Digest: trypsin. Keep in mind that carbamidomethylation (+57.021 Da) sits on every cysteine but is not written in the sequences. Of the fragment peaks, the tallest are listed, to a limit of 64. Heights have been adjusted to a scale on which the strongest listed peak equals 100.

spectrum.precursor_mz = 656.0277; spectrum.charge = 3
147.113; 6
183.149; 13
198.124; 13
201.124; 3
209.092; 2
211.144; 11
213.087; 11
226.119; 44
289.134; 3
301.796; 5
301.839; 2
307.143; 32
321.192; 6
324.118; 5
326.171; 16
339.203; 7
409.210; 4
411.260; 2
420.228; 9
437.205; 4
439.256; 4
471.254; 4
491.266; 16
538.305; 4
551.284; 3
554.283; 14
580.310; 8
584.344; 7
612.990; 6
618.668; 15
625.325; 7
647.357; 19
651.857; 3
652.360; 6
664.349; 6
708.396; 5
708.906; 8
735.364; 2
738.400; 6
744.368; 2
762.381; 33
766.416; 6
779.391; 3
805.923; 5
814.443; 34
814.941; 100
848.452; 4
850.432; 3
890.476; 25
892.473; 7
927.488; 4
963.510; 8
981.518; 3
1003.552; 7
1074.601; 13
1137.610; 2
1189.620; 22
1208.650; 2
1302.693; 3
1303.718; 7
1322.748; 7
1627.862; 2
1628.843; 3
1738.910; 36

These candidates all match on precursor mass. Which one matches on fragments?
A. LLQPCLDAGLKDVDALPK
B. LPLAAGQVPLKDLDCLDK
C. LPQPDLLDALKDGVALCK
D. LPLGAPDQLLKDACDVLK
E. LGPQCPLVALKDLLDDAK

Selected: C, LPQPDLLDALKDGVALCK.

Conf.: 99%
Labelled peaks: 147.113 is y1 +K, 307.143 is y2 +C, 420.228 is y3 +L, 491.266 is y4 +A, 647.357 is y6 +GV, 762.381 is y7 +D, 890.476 is y8 +K, 1003.552 is y9 +L, 1074.601 is y10 +A, 1189.620 is y11 +D, 1302.693 is y12 +L, 651.857 is y12^2+, 708.396 is y13^2+ +L, 1627.862 is y15 +PD, 814.443 is y15^2+, 211.144 is b2 +LP, 339.203 is b3 +Q, 551.284 is b5 +PD, 892.473 is b8 +LLD, 963.510 is b9 +A, 738.400 is b14^2+, 289.134 is y2-H2O, 744.368 is y7-H2O, 805.923 is y15-NH3^2+, 1738.910 is y16-NH3, 321.192 is b3-H2O, 183.149 is a2, 198.124 is int PQ-CO, 213.087 is int PD, 226.119 is int PQ, 326.171 is int PDL, 439.256 is int PDLL, 554.283 is int PDLLD